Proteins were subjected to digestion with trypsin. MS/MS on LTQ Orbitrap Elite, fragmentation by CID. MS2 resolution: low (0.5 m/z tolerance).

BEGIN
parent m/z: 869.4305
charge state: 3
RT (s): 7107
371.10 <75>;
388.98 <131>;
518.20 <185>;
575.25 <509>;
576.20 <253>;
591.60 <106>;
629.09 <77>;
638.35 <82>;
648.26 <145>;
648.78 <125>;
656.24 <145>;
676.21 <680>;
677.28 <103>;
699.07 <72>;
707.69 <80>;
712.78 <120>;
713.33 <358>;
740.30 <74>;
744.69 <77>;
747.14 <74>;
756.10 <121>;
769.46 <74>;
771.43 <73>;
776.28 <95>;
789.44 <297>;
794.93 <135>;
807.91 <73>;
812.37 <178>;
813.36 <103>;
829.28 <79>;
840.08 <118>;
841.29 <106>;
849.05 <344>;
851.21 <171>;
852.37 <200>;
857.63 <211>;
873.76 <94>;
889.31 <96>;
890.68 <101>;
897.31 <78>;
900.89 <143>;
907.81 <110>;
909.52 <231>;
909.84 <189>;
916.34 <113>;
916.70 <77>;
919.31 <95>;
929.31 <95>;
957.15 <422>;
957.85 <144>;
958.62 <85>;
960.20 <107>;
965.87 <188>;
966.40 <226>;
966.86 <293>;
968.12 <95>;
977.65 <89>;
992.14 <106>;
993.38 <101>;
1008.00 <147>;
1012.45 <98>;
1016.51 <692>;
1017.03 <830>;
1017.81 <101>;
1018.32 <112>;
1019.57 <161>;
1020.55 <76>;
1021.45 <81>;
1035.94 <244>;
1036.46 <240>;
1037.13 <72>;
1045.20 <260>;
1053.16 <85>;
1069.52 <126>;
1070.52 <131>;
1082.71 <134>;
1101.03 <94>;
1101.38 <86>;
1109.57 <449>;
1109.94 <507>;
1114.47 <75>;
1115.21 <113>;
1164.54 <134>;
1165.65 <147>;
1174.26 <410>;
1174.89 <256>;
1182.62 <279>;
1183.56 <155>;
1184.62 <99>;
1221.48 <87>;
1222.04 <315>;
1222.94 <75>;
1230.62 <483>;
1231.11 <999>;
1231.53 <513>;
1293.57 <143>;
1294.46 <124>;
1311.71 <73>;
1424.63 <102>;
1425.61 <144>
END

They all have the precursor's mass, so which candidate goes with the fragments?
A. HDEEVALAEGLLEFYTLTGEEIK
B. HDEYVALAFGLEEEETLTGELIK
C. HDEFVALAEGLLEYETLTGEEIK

C; HDEFVALAEGLLEYETLTGEEIK. Series b and y, matched ions: 15 for A, 3 for B and 26 for C.

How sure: very high
Peak labels: y4 at 518.20, y5 at 575.25, y5 isotope at 576.20, b12^2+ at 648.26, y11^2+ at 656.24, y6 at 676.21, y6 isotope at 677.28, y12^2+ or b13^2+ at 712.78, y13^2+ at 769.46, y7-H2O at 771.43, y7 at 789.44, b7 at 812.37, b7 isotope at 813.36, b16^2+ at 909.52, b17-H2O^2+ at 957.15, b9 at 1012.45, b18^2+ at 1016.51, y9 at 1019.57, y9 isotope at 1020.55, b19^2+ at 1045.20, b10 at 1069.52, b20^2+ at 1109.94, y10-H2O or b11-H2O at 1164.54, b21^2+ at 1174.26, y10 or b11 at 1182.62, b22^2+ at 1230.62, y11 at 1311.71, y12 or b13 at 1424.63